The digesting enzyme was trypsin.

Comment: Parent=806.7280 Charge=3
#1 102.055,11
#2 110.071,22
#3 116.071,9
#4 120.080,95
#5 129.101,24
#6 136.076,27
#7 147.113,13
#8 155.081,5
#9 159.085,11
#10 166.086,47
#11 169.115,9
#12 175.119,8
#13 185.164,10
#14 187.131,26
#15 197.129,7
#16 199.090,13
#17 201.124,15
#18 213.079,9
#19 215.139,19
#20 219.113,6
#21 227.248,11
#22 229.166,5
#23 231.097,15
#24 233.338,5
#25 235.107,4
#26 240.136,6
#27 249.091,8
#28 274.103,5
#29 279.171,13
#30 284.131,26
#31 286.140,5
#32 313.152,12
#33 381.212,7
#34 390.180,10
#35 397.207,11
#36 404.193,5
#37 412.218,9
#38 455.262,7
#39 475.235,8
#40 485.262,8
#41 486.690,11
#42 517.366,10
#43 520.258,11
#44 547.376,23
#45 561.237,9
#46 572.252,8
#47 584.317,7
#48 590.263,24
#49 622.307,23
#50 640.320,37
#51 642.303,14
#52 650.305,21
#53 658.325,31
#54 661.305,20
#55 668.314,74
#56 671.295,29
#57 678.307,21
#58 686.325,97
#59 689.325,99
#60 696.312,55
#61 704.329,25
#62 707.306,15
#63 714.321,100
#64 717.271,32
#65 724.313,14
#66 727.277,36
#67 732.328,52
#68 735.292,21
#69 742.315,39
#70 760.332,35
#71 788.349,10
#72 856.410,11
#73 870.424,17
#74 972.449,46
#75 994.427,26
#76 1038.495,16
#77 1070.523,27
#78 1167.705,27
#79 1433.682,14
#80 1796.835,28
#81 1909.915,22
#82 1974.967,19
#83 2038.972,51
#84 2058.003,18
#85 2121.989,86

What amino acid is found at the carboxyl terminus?
Phenylalanine, F.

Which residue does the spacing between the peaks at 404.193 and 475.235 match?
Measured gap 71.042 versus residue mass 71.037: a match to alanine (A).

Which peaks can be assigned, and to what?
m/z 166.086: y1 +F
m/z 279.171: y2 +L
m/z 404.193: b4
m/z 475.235: b5 +A
m/z 590.263: b6 +D
m/z 689.325: b7 +V
m/z 972.449: b10 +PAD
m/z 870.424: b16^2
m/z 1796.835: b17 +G
m/z 1909.915: b18 +L
m/z 2038.972: b19 +E
m/z 1070.523: b20^2 +T
m/z 658.325: y11-H2O^2
m/z 856.410: y15-H2O^2
m/z 572.252: b6-H2O
m/z 1974.967: b19-CH4SO
m/z 2121.989: b20-H2O
m/z 286.140: int ADV
m/z 397.207: int PADL
m/z 102.055: Imm-E
m/z 110.071: Imm-H
m/z 120.080: Imm-F

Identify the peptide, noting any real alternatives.
1. KGSMADVPADLM(ox)EQIHGLETLF - 98%

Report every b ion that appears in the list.
b4, b5, b6, b7, b10, b16, b17, b18, b19 and b20.

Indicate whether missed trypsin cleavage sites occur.
The count is 1, after K1.